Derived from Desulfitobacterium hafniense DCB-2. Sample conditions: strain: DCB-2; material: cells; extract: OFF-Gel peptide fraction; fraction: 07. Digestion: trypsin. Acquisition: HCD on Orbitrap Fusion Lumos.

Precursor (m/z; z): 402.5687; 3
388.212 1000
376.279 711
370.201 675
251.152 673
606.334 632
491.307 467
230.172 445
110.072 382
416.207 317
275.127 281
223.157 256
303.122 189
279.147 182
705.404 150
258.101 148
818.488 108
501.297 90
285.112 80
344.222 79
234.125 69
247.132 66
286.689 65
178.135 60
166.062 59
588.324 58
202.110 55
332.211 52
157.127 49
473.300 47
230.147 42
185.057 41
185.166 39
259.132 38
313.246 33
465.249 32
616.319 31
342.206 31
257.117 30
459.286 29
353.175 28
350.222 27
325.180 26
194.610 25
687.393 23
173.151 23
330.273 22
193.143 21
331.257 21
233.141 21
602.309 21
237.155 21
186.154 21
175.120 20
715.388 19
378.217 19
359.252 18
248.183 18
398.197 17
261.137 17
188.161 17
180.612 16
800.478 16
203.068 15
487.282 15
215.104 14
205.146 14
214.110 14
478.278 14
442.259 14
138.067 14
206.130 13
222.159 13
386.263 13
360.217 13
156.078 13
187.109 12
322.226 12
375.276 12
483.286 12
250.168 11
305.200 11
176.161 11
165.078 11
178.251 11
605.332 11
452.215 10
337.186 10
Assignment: LHHLVDDK(tmt)
Estimated confidence: confident
Alternatives: nothing close
PTMs: a TMT 6/10/11-plex tag on K8 | Chemical formula: C51[13C]4H89N14[15N]O15 | Precursor error: +6.3 ppm | Matched intensity: 74% | Backbone bonds with an ion: 6 of 7 | Organism: Desulfitobacterium hafniense | Measured neutral mass: 1204.684 Da | Residues whose order the peaks leave open: L1-H2
What each peak is: 110.072 Imm-H, 187.109 internal VD-CO, 194.610 b3++, 215.104 internal VD, 223.157 a2, 230.172 intact tag, 233.141 b2-H2O, 237.155 y2-H2O++, 247.132 internal HH-CO, 251.152 b2, 275.127 internal HH, 350.222 internal HLV, 359.252 y1-NH3, 360.217 a3, 370.201 b3-H2O, 376.279 y1, 388.212 b3, 465.249 internal HLVD, 473.300 y2-H2O, 478.278 y6++, 483.286 b4-H2O, 487.282 internal HHLV, 491.307 y2, 501.297 b4, 588.324 y3-H2O, 606.334 y3, 687.393 y4-H2O, 705.404 y4, 715.388 b6, 800.478 y5-H2O, 818.488 y5